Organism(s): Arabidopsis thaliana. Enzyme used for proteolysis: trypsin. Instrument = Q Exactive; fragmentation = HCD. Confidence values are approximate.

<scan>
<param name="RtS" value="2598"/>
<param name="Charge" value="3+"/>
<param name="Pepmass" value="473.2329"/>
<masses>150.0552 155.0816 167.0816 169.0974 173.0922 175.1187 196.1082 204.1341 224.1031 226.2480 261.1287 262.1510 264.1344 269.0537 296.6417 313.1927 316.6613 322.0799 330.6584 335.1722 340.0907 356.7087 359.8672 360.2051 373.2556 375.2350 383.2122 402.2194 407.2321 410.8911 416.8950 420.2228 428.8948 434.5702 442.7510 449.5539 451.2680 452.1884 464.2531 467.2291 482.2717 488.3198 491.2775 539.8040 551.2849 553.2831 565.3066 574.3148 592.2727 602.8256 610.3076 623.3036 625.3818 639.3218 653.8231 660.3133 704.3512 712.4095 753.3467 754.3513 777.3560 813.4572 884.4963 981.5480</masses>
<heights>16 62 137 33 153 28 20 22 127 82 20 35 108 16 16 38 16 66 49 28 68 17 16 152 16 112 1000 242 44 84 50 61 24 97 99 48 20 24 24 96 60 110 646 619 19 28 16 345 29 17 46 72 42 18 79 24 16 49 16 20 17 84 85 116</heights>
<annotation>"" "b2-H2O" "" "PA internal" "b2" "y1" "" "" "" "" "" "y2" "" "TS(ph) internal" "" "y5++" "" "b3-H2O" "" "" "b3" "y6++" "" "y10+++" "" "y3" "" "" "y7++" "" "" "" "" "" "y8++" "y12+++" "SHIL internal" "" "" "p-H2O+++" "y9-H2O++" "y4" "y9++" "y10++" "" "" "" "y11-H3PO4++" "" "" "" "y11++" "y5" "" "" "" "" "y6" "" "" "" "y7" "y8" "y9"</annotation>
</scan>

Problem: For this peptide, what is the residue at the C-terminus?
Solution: Residue: arginine (R).

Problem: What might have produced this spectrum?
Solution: ATS(ph)PPATSHILSR
ID confidence: near certain